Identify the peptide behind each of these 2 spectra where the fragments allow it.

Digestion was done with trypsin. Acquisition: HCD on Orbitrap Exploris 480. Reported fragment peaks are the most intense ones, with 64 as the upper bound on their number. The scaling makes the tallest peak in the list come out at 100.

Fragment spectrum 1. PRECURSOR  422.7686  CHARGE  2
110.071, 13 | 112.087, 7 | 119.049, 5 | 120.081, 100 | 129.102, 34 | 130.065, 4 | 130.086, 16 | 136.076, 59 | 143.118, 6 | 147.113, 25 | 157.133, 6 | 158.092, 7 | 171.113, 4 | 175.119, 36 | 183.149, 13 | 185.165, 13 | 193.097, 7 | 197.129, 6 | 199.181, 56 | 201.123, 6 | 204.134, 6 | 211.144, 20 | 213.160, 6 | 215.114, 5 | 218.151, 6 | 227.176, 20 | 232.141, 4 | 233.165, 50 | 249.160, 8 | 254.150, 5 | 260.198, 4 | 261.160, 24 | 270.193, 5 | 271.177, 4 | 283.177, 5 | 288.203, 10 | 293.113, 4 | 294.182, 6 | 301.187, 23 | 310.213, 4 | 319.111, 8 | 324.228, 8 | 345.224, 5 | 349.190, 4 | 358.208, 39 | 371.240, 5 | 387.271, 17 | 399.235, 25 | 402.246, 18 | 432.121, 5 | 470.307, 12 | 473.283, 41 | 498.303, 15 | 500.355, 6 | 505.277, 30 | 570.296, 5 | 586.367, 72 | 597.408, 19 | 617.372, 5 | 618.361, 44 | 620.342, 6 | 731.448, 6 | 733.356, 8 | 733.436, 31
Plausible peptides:
1. LILFGPGK (confidence 0.35)
2. LIIFGPGK (confidence 0.30)
3. LLIFGPGK (confidence 0.30)
The sequence fits with Ile and with Leu.
Annotation (first sequence):
147.113	y1
204.134	y2
301.187	y3
358.208	y4
505.277	y5
618.361	y6
731.448	y7
227.176	b2
129.102	y1-H2O
130.086	y1-NH3
283.177	y3-H2O
199.181	a2
120.081	immonium F

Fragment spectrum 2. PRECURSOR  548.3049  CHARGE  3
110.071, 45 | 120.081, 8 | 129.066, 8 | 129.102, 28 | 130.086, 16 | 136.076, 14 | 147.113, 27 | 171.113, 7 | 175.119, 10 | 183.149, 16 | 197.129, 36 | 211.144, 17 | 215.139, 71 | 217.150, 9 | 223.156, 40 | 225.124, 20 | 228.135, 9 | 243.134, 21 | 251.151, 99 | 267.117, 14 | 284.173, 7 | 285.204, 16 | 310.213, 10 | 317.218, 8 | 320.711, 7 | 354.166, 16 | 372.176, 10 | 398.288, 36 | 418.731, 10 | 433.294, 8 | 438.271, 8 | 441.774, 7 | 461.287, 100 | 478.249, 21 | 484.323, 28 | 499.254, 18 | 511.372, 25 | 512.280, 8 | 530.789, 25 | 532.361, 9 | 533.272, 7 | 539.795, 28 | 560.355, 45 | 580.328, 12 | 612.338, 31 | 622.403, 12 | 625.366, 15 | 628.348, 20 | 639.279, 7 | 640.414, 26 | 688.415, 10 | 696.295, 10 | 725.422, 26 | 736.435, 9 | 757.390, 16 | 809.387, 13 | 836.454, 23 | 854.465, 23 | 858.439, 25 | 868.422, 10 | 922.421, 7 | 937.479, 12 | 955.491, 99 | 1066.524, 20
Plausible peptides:
1. Q(+0.98)IQIQLEDKAGTAVK (confidence 0.70)
2. QIQ(+0.98)IQLEDKAGTAVK (confidence 0.15)
The fragments leave the site open.
Annotation (first sequence):
147.113	y1
317.218	y3
580.328	y11²⁺
243.134	b2
612.338	b5
725.422	b6
854.465	b7
129.102	y1-H2O
130.086	y1-NH3
628.348	y12-NH3²⁺
225.124	b2-H2O
354.166	b3-NH3
836.454	b7-H2O
215.139	a2